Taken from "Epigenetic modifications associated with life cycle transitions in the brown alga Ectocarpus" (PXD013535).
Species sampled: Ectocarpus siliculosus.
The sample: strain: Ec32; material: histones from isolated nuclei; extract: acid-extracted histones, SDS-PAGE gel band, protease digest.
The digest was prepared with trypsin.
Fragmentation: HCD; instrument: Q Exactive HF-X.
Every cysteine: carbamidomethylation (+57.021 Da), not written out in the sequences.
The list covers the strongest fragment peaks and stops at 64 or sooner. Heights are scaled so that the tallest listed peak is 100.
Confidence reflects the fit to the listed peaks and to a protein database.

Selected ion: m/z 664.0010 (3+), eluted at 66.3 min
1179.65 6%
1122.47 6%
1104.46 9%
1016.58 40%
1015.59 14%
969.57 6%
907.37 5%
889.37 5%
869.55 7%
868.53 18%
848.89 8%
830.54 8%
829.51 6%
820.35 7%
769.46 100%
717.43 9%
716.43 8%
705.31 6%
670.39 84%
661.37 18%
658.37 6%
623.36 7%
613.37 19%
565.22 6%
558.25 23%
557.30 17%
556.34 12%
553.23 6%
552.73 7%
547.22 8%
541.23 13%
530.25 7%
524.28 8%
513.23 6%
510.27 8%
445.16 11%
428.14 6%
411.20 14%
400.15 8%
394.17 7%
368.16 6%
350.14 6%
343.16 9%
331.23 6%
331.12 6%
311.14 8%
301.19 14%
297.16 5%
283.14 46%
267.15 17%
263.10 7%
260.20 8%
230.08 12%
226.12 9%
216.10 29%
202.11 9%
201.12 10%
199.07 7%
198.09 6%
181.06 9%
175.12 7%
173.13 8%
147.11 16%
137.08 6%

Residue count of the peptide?
19 residues long.

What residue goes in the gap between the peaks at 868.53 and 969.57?
The gap amounts to 101.04; the matching residue is threonine (T) at residue mass 101.05.

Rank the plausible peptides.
{"SQDNIFDSNTVVGGPQAIK": 0.99}

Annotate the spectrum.
| m/z | ion |
|---|---|
| 147.11 | y1 +K |
| 260.20 | y2 +I |
| 331.23 | y3 +A |
| 556.34 | y5 +PQ |
| 613.37 | y6 +G |
| 670.39 | y7 +G |
| 769.46 | y8 +V |
| 868.53 | y9 +V |
| 969.57 | y10 +T |
| 216.10 | b2 +SQ |
| 331.12 | b3 +D |
| 445.16 | b4 +N |
| 558.25 | b5 +I |
| 705.31 | b6 +F |
| 820.35 | b7 +D |
| 907.37 | b8 +S |
| 1122.47 | b10 +NT |
| 198.09 | b2-H2O |
| 199.07 | b2-NH3 |
| 428.14 | b4-NH3 |
| 541.23 | b5-NH3 |
| 889.37 | b8-H2O |
| 1104.46 | b10-H2O |
| 173.13 | internal TV-CO |
| 201.12 | internal TV |
| 226.12 | internal PQ |
| 230.08 | internal DN |
| 263.10 | internal FD |
| 297.16 | internal PQA |
| 343.16 | internal DNI |
| 350.14 | internal FDS |

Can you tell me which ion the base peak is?
The peak at m/z 769.46 is assigned to y8, which represents the last 8 residues (VGGPQAIK), charge 1+.

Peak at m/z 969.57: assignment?
Ion y10 is the peak at m/z 969.57: the last 10 residues (TVVGGPQAIK), charge 1+.

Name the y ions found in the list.
y1, y2, y3, y5, y6, y7, y8, y9 and y10.

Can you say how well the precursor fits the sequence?
From the calculated m/z, 664.0007, an error of +0.4 ppm follows.